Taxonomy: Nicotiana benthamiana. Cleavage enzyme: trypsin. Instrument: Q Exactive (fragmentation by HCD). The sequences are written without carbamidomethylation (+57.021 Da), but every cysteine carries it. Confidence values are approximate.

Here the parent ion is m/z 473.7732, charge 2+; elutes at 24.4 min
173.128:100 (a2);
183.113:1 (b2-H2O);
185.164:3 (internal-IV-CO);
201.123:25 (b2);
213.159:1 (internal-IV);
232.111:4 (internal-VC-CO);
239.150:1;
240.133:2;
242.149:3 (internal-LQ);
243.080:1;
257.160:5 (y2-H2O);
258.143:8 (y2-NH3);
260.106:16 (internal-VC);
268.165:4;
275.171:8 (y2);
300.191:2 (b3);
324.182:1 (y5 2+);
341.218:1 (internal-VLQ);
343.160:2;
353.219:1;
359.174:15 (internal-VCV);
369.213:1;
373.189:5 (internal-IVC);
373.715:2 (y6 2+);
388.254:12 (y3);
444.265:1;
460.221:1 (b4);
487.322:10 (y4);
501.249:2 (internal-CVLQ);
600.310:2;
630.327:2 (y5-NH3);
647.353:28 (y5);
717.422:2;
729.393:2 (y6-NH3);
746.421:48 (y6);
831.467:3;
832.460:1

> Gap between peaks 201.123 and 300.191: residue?
That is a gap of 99.068, so it matches valine (V) (residue mass 99.068).

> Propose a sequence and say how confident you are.
SIVCVLQK, probability 0.99

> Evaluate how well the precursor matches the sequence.
The calculated m/z comes out at 473.7731, for an error of +0.1 ppm.

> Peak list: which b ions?
b2, b3 and b4.